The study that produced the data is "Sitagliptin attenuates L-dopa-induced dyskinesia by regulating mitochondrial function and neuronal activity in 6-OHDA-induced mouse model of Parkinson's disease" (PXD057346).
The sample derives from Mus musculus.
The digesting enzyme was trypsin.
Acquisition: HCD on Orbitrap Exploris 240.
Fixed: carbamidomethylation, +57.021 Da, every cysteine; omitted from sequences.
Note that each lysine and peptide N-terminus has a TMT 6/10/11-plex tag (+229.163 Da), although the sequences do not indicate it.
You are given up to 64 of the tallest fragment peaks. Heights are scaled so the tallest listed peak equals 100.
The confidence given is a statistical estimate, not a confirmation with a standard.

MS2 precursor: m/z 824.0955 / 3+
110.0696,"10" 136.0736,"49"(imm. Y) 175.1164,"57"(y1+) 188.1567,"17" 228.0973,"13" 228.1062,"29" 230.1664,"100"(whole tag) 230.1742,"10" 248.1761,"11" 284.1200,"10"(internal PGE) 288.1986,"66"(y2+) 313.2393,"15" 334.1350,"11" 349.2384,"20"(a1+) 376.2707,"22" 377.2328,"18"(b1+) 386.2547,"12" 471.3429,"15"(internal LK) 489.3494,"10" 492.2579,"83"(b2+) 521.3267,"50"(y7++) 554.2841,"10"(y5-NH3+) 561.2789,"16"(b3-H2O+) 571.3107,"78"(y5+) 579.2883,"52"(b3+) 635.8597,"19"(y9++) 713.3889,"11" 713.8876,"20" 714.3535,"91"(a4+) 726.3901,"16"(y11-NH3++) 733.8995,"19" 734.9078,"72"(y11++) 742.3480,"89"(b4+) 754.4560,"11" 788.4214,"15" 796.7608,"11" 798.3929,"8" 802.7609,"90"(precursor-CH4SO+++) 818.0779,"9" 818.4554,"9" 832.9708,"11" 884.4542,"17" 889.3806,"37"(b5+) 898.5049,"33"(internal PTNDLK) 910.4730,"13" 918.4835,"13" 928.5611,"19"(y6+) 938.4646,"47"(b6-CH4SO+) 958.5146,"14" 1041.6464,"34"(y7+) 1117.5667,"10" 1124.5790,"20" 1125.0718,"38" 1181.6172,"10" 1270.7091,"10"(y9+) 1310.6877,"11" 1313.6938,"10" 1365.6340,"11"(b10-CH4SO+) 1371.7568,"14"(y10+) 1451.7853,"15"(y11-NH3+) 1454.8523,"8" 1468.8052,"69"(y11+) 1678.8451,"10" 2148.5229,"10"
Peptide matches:
#1 FDSYM(ox)IPTNDLKPGELR [0.99]
Chemical formula: C105[13C]8H178N24[15N]2O33S
Monoisotopic mass: 2469.2979 Da
Mass error: -13.5 ppm
Share of listed intensity explained: 73%
Bonds covered: 13 of 16
Neutral mass: 2469.265 Da
Peptide ends: one end was not made by the enzyme
Residues whose order the peaks leave open: N9-D10, P13-E15